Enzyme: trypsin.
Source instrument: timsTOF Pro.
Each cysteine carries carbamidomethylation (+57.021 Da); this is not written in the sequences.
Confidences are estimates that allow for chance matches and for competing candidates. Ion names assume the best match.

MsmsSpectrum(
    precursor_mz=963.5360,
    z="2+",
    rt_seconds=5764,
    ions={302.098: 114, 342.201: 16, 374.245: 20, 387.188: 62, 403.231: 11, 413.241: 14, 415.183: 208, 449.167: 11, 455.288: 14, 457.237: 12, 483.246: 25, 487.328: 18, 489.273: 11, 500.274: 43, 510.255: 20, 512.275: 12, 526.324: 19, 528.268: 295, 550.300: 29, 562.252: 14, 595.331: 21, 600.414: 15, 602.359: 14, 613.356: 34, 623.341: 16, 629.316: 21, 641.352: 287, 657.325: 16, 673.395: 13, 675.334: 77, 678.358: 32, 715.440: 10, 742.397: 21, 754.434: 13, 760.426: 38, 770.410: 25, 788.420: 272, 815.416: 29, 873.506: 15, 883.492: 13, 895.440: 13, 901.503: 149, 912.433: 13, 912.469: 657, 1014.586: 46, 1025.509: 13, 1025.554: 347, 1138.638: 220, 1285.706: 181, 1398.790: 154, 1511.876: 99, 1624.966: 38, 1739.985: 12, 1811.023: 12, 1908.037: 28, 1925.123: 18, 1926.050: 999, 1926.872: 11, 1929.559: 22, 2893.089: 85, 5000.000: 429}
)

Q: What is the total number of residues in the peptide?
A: The peptide is 16 residues long.

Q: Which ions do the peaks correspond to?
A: y3 +VER at 403.231; y4 +F at 550.300; y5 +Q at 678.358; y6 +H at 815.416; y7 +P at 912.469; y8 +L at 1025.554; y9 +I at 1138.638; y10 +F at 1285.706; y11 +L at 1398.790; y12 +L at 1511.876; y13 +I at 1624.966; y14 +D at 1739.985; y15 +A at 1811.023; b3 +DAD at 302.098; b4 +I at 415.183; b5 +L at 528.268; b6 +L at 641.352; b7 +F at 788.420; b8 +I at 901.503; b9 +L at 1014.586; y7-NH3 at 895.440; b5-H2O at 510.255; b6-H2O at 623.341; b7-H2O at 770.410; b8-H2O at 883.492; a4 at 387.188; a5 at 500.274; a6 at 613.356; a7 at 760.426; a8 at 873.506; parent at 1926.050; int(DIL) at 342.201; int(LLF) at 374.245; int(ADIL) at 413.241; int(DILL) at 455.288; int(ILLF) at 487.328

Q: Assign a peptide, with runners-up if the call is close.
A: DADILLFILPHQFVER
ID confidence: almost certain, 99%